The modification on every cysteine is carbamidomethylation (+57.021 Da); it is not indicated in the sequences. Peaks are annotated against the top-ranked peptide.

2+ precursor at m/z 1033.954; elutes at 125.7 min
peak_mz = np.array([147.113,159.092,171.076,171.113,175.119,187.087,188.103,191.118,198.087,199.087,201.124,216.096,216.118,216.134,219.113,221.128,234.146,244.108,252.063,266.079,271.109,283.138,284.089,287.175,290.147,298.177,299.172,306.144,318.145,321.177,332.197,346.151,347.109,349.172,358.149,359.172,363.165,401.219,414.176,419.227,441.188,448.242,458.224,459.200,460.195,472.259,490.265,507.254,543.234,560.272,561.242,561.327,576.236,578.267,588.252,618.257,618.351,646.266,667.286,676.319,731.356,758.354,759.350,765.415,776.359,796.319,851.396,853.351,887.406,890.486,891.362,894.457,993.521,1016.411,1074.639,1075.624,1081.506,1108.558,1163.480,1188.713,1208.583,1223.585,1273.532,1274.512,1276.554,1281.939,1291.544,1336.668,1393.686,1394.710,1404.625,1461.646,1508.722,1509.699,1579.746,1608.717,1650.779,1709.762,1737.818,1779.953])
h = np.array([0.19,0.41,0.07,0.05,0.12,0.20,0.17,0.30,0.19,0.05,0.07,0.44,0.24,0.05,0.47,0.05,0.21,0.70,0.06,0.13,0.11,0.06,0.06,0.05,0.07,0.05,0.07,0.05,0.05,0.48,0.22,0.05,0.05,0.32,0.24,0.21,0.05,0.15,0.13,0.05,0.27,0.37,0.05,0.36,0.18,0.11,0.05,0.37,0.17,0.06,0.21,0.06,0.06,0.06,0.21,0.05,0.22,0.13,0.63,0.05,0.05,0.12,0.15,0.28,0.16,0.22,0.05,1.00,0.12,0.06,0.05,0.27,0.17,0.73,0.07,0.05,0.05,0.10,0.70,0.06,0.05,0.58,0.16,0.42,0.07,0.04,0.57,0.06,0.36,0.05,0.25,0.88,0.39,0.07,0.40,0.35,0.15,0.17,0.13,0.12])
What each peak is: 147.11 -> y1 +K, 234.15 -> y2 +S, 321.18 -> y3 +S, 507.25 -> y4 +W, 667.29 -> y5 +C, 796.32 -> y6 +E, 853.35 -> y7 +G, 1016.41 -> y8 +Y, 1163.48 -> y9 +F, 1291.54 -> y10 +Q, 646.27 -> y10^2, 1404.63 -> y11 +L, 1461.65 -> y12 +G, 1608.72 -> y13 +F, 1709.76 -> y14 +T, 244.11 -> b2 +GW, 358.15 -> b3 +N, 459.20 -> b4 +T, 216.13 -> y2-H2O, 1273.53 -> y10-H2O, 1274.51 -> y10-NH3, 441.19 -> b4-H2O, 588.25 -> b5-H2O, 758.35 -> b7-H2O, 759.35 -> b7-NH3, 887.41 -> b8-NH3, 171.11 -> internal GL, 188.10 -> internal NT-CO, 198.09 -> internal NT-H2O, 216.10 -> internal NT, 299.17 -> internal GLQ, 306.14 -> internal TFG, 363.17 -> internal NTF, 419.23 -> internal TFGL, 159.09 -> immonium W
Shortlist:
1) GWNTFGLQFYGECWSSK: 0.99
Elemental formula: C96H127N23O27S
Explained intensity: 56%
Backbone bonds with an ion: 15 of 16
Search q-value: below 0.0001
Protein match: Uncharacterized protein (NEMVEDRAFT_v1g243529, A7S8B2)
Protein's organism: Nematostella vectensis
Residues whose order the peaks leave open: G1-W2

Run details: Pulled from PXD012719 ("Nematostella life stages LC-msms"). The sample comes from Nematostella vectensis. enzyme=trypsin. Note that the data were acquired on Q Exactive with HCD fragmentation.